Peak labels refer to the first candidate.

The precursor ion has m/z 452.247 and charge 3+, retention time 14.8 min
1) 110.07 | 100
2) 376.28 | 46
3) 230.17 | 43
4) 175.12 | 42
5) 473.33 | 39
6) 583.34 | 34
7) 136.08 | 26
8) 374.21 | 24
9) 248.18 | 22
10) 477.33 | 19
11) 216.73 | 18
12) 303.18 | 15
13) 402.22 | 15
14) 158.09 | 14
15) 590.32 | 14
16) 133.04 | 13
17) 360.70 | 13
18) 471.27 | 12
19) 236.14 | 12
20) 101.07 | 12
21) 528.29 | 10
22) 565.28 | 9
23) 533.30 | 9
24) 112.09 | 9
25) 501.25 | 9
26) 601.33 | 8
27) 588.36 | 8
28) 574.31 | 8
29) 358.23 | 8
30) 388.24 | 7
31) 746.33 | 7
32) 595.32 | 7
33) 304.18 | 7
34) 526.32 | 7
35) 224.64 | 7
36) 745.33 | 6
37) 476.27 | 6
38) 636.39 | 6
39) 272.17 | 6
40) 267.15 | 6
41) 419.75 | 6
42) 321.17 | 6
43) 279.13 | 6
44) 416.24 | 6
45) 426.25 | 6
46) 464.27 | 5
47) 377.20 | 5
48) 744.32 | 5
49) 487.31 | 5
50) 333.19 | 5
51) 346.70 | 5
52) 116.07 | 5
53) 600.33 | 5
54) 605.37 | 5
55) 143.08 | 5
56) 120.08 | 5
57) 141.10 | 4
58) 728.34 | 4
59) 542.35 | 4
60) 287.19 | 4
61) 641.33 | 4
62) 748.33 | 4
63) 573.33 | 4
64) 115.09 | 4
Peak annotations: 376.28: y(1) +K[TMT6plex], 477.33: y(2) +T, 605.37: y(3) +Q, 377.20: b(1) +[TMT6plex]-M[Oxidation], 476.27: b(2) +V, 533.30: b(3) +G, 590.32: b(4) +G, 588.36: y(3)-NH3, 526.32: b(4)-CH4SO, 101.07: Q immonium, 133.04: C(cam) immonium, 230.17: tag ion
Ranked matches:
1) [TMT6plex]-M[Oxidation]VGGC[Carbamidomethyl]QTK[TMT6plex] - 90%
Formula: C50[13C]8H101N13[15N]2O17S2
Theoretical neutral mass: 1353.7150 Da
Intensity explained: 23%
Backbone bonds with an ion: 7 of 7
From protein: Leucine rich repeat containing 47 (Lrrc47, F1LT49)
Location: 267-274
Organism: Rattus norvegicus
Measured neutral mass: 1353.719 Da

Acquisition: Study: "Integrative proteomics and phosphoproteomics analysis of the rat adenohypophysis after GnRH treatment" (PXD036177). Taxonomy: Rattus norvegicus. Conditions of this sample: material: adenohypophysis; multiplexed conditions: negative control and GnRH (gonadorelin) treated. Protein digestion was performed with trypsin. Fragmentation by HCD; spectra measured on Q Exactive HF.